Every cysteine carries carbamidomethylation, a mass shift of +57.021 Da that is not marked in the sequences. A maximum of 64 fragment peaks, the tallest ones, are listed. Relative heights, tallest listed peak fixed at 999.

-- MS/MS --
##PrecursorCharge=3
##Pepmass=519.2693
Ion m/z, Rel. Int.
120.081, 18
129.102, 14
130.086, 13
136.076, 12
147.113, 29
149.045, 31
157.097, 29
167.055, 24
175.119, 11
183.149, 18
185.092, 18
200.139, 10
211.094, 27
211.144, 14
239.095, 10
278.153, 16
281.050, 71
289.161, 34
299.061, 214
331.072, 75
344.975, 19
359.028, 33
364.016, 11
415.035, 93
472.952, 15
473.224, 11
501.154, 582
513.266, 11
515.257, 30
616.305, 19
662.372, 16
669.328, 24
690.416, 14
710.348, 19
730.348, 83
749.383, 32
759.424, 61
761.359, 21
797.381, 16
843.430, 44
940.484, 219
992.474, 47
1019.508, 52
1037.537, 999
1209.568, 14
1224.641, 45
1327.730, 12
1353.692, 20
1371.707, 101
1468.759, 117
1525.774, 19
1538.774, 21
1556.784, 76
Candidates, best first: no peptide assigned

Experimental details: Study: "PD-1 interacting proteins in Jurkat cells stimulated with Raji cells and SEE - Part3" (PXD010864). Species sampled: Homo sapiens. Experimental condition: strain: Jurkat T cells with Raji B cells; material: cell lysate; extract: Strep-Tactin affinity purification of PD-1 complexes. Digestion protease: trypsin. The instrument was Orbitrap Fusion Lumos. Peaks come from MaxQuant's processed lists, in which most multiply charged fragments are given as 1+.